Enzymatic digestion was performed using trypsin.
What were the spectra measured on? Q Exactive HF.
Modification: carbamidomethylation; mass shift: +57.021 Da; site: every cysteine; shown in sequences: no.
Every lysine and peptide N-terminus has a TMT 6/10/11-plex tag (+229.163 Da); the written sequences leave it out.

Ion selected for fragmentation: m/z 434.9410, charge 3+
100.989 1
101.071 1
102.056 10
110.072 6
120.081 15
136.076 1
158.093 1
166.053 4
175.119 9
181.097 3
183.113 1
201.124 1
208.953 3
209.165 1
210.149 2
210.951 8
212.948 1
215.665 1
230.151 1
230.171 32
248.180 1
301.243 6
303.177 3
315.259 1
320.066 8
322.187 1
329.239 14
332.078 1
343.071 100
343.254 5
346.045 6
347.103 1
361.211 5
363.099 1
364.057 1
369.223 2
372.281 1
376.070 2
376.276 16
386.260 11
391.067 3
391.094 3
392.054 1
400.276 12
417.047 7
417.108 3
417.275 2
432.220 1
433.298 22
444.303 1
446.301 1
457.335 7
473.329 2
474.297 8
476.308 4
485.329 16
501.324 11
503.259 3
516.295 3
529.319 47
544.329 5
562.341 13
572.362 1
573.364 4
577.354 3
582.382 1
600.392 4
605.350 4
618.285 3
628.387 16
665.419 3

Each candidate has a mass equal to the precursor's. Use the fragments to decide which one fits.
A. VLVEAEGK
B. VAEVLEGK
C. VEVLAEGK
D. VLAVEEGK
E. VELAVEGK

B, sequence VAEVLEGK.

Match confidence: 99%
Matched peaks:
E immonium 102.056
cleaved tag 230.171
a1 301.243
b1 329.239
a2 372.281
y1 376.276
b2 400.276
y2 433.298
a3 501.324
b3 529.319
y3-18 544.329
y3 562.341
a4 600.392
b4 628.387